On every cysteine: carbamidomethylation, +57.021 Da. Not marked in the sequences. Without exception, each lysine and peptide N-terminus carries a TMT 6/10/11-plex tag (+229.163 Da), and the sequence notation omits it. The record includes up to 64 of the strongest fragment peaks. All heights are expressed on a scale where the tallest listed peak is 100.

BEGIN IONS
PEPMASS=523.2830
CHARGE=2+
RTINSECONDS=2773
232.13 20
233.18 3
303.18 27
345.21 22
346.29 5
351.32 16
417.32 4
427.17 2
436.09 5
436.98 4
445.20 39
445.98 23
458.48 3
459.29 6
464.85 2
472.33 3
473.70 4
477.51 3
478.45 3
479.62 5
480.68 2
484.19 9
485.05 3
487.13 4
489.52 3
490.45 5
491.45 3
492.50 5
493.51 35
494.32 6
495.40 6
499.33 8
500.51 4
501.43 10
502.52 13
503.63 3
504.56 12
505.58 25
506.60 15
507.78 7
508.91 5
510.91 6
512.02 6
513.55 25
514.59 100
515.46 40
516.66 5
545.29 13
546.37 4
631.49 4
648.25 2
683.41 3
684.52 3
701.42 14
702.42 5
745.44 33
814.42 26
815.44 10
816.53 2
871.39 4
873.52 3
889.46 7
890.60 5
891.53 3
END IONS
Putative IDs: {"DRPSEGR": 0.85, "something unlisted": 0.15}
Elemental formula: C39[13C]4H73N14[15N]O15
Calculated mass: 1044.5515 Da
Error: -0.1 ppm
Matched intensity: 37%
Measured neutral mass: 1044.551 Da
Order taken from the database: P3-E5
Assigned peaks:
- y(2)+, 232.13
- b(1)+, 345.21
- y(6)++, 351.32
- b(2)-NH3+, 484.19
- b(2)-NH3+ M+1, 485.05
- b(2)+, 501.43
- precursor-H2O++, 514.59
- y(5)+, 545.29
- y(5)+ M+1, 546.37
- y(6)-H2O+, 683.41
- y(6)+, 701.42
- y(6)+ M+1, 702.42
- b(5)+, 814.42
- b(5)+ M+1, 815.44
- b(6)+, 871.39

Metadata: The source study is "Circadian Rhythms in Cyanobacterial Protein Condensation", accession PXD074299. Sample source (organism): Synechococcus elongatus PCC 7942 = FACHB-805. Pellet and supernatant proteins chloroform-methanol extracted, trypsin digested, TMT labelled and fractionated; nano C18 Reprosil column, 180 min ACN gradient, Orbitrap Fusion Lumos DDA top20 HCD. Sample details: strain: PCC 7942; time: dawn; extract: soluble supernatant fraction. Proteolysis was carried out with trypsin. How were the spectra acquired? On Orbitrap Fusion Lumos, using CID. Low-resolution MS/MS; allow 0.5 m/z on fragment masses.